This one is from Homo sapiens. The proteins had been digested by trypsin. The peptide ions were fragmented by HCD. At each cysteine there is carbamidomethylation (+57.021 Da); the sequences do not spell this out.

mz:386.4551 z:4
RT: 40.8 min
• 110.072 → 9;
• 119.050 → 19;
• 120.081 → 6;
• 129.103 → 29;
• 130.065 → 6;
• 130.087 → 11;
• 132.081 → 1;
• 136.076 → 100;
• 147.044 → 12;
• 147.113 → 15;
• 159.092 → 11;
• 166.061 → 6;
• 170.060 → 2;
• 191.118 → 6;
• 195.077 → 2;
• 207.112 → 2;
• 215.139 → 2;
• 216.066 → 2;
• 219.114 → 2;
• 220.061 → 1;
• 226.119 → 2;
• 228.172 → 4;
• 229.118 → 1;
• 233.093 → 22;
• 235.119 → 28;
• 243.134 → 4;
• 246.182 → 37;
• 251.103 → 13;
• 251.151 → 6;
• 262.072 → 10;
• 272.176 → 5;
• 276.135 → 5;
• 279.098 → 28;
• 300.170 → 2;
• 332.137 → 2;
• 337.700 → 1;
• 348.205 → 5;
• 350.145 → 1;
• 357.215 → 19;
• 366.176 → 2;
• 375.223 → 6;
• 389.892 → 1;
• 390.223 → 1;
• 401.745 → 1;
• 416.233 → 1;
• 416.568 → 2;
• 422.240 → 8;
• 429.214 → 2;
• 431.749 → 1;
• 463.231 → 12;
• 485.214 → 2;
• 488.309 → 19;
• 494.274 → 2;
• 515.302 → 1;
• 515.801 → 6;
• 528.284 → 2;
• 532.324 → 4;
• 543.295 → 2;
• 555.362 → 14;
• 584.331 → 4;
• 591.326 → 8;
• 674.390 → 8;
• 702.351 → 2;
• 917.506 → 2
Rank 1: YDPHLDKWIEVK, 99%
Calculated monoisotopic mass: 1541.7878 Da
Mass error: +2.2 ppm
Taxon: Homo sapiens
Measured neutral mass: 1541.791 Da
Residues whose order the peaks leave open: Y1-D2
Peak labels: y(1)+ 147.113, y(2)+ 246.182, y(3)+ 375.223, y(4)+ 488.309, y(5)+ 674.390, y(5)++ 337.700, y(6)++ 401.745, y(7)+ 917.506, y(8)++ 515.801, y(9)++ 584.331, y(9)+++ 389.892, y(10)+++ 422.240, b(2)+ 279.098, y(1)-H2O+ 129.103, y(1)-NH3+ 130.087, y(2)-H2O+ 228.172, y(3)-H2O+ 357.215, a(2)+ 251.103, IE-CO internal 215.139, LD internal 229.118, PH internal 235.119, IE internal 243.134, HL internal 251.151, WI-CO internal 272.176, WI internal 300.170, PHL internal 348.205, DPH internal 350.145, HLD internal 366.176, WIE internal 429.214, DPHL internal 463.231, HLDK internal 494.274, WIEV internal 528.284, LDKW internal 543.295, PHLDK internal 591.326, immonium H 110.072, immonium Y 136.076, immonium W 159.092, y(9)+++ isotope 390.223